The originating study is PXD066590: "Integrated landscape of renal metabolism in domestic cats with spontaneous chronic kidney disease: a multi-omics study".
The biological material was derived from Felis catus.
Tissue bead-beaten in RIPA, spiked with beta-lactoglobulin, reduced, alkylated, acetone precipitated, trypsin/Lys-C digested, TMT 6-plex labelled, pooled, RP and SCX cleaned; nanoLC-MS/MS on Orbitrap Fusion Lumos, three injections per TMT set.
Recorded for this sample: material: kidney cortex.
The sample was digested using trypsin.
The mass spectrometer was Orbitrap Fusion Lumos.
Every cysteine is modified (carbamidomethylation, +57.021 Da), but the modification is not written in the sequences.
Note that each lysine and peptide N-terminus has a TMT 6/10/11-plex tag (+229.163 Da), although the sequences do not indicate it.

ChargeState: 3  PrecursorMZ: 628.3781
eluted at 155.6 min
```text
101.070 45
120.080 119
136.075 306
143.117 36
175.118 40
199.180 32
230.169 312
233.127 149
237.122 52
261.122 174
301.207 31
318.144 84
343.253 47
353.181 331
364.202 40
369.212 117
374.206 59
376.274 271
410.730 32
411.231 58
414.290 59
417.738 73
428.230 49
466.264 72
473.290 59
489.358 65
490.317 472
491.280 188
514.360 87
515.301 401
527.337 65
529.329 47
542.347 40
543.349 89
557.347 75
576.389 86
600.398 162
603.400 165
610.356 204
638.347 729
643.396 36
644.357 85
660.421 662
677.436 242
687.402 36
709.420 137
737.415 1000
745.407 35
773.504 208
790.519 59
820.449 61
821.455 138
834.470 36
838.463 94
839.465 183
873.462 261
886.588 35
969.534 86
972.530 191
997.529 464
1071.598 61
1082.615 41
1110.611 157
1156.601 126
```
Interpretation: FNFVPYIIGINK
Assignment confidence: high
Could also be: -
Formula: C87[13C]8H145N17[15N]2O20
Calculated mass: 1882.1122 Da
Precursor mass error: +0.1 ppm
Bond coverage: 10 of 11
Observed mass: 1882.112 Da
Stretches of unproven order: F1-N2
Assignments: 120.080 -> imm(F); 136.075 -> imm(Y); 230.169 -> intact tag; 233.127 -> int. PY-CO; 261.122 -> int. PY; 374.206 -> int. PYI; 376.274 -> y1; 473.290 -> y2-NH3; 490.317 -> y2; 491.280 -> b2; 603.400 -> y3; 610.356 -> a3; 638.347 -> b3; 643.396 -> y4-NH3; 660.421 -> y4; 709.420 -> a4; 737.415 -> b4; 773.504 -> y5; 834.470 -> b5; 886.588 -> y6; 969.534 -> a6; 997.529 -> b6; 1082.615 -> a7; 1110.611 -> b7